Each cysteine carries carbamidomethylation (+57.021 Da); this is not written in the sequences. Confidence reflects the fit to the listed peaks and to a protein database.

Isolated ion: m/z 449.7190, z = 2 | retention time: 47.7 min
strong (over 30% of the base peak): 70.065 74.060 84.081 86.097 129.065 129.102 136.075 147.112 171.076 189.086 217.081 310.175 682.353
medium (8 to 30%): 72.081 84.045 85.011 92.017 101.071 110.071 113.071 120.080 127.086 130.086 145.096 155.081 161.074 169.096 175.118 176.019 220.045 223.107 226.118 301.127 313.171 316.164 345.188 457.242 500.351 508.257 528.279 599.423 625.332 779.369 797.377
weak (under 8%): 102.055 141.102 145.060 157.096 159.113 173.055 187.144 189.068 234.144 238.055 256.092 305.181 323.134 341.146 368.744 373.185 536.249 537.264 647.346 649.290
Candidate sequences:
* TDGPAFYK (almost certain, 99%)
Precursor error: +0.2 ppm
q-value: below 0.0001
Protein: Transmembrane protein 143 (MEDL_32206, A0A8S3SL11)
Taxon: Mytilus edulis
Precursor neutral mass: 897.423 Da
Interpreted peaks: {"147.112": "y1+", "310.175": "y2+", "457.242": "y3+", "528.279": "y4+", "625.332": "y5+", "313.171": "y5++", "682.353": "y6+", "797.377": "y7+", "217.081": "b2+", "129.102": "y1-H2O+", "130.086": "y1-NH3+", "779.369": "y7-H2O+", "256.092": "b3-H2O+", "74.060": "a1+", "189.086": "a2+", "127.086": "GP-CO internal", "141.102": "PA-CO internal", "145.060": "DG-CO internal", "155.081": "GP internal", "169.096": "PA internal", "173.055": "DG internal", "226.118": "GPA internal", "316.164": "PAF internal", "341.146": "DGPA internal", "373.185": "GPAF internal", "70.065": "immonium P", "84.081": "immonium K-NH3", "120.080": "immonium F", "136.075": "immonium Y"}

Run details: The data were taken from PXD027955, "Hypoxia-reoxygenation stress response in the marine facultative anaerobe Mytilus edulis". Biological source: Mytilus edulis. Enzyme: trypsin. Mass spectrometer used: Q Exactive.